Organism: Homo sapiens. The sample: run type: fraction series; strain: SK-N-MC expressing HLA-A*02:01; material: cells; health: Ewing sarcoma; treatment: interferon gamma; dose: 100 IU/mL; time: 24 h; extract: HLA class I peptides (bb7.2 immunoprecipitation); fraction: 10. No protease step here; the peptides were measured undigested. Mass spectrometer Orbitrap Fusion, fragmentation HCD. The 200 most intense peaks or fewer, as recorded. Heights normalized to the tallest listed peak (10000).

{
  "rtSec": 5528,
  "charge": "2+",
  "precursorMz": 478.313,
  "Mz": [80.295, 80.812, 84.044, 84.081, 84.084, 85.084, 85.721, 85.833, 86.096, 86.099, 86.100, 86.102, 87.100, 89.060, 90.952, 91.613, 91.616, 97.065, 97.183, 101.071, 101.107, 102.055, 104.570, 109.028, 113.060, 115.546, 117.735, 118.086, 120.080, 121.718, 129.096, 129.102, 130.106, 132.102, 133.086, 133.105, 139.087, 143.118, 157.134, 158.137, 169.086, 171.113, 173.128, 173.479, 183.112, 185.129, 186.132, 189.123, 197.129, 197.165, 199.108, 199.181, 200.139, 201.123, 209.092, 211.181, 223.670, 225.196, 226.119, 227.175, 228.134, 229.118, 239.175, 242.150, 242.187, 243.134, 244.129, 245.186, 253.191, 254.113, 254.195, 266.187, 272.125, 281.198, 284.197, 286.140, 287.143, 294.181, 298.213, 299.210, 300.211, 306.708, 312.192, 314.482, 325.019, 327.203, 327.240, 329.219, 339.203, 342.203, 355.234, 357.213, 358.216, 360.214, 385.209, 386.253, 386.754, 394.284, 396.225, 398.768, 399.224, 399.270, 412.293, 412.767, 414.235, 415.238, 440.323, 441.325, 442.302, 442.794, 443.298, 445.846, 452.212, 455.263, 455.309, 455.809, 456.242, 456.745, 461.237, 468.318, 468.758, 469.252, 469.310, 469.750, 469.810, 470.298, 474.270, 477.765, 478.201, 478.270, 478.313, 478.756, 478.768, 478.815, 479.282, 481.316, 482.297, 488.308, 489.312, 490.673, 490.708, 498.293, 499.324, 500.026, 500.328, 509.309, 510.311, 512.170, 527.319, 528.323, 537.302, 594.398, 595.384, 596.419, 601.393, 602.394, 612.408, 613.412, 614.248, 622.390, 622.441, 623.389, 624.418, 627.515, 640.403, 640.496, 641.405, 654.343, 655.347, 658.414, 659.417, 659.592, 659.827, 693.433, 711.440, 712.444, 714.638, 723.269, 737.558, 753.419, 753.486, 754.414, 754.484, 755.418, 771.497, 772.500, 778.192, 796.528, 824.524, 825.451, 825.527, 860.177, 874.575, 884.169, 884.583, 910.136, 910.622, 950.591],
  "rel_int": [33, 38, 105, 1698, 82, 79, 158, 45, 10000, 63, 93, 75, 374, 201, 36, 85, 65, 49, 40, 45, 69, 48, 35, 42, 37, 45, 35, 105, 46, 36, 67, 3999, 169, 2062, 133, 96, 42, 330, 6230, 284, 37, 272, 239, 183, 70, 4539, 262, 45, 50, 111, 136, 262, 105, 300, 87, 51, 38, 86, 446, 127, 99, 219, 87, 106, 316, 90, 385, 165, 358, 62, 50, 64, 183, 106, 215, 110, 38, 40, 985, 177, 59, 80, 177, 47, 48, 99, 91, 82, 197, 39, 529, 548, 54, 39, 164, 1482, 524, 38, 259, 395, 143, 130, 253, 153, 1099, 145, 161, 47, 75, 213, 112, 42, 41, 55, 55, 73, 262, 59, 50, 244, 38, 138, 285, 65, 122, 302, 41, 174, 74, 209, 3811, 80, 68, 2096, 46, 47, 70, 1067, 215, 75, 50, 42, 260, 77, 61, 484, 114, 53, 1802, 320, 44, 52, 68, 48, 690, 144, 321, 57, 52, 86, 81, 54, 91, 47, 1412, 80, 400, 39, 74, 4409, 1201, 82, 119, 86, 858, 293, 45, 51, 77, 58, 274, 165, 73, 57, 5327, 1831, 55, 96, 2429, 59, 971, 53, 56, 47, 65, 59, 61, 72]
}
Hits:
1) ALLGLKDLL | confident
Modified residues: none
Bond coverage: 8 of 8
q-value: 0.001
Source protein: Testis-expressed protein 10 (TEX10, Q9NXF1)
Taxon: Homo sapiens
Neutral mass: 954.611 Da
Residues whose order the peaks leave open: none
Explained peaks: 84.081 = immonium K-NH3 | 85.084 = immonium K-NH3 iso1 | 86.096 = immonium L/I | 101.107 = immonium K | 132.102 = y1 | 133.105 = y1 iso1 | 143.118 = LG-CO internal | 157.134 = a2 | 158.137 = a2 iso1 | 171.113 = LG internal | 185.129 = b2 | 186.132 = b2 iso1 | 201.123 = DL-CO internal | 227.175 = y2-H2O | 229.118 = DL internal | 242.187 = LK internal | 244.129 = KD internal | 245.186 = y2 | 284.197 = LLG internal | 298.213 = b3 | 299.210 = GLK internal | 300.211 = GLK internal iso1 | 327.240 = a4 | 342.203 = y3-H2O | 355.234 = b4 | 357.213 = LKD internal | 358.216 = LKD internal iso1 | 360.214 = y3 | 386.253 = y7²⁺ | 386.754 = y7²⁺ iso1 | 412.293 = LGLK internal | 412.767 = b8²⁺ | 414.235 = GLKD internal | 415.238 = GLKD internal iso1 | 440.323 = a5 | 441.325 = a5 iso1 | 442.794 = y8²⁺ | 443.298 = y8²⁺ iso1 | 468.318 = b5 | 469.310 = precursor-H2O²⁺ | 469.810 = precursor-H2O²⁺ iso1 | 470.298 = y4-H2O | 478.313 = precursor²⁺ | 478.815 = precursor²⁺ iso1 | 488.308 = y4 | 489.312 = y4 iso1 | 596.419 = b6 | 601.393 = y5 | 602.394 = y5 iso1 | 640.403 = y6-H2O | 641.405 = y6-H2O iso1 | 658.414 = y6 | 659.417 = y6 iso1 | 693.433 = b7-H2O | 711.440 = b7 | 712.444 = b7 iso1 | 753.486 = y7-H2O | 754.484 = y7-H2O iso1 | 771.497 = y7 | 772.500 = y7 iso1 | 796.528 = a8 | 824.524 = b8 | 825.527 = b8 iso1 | 884.583 = y8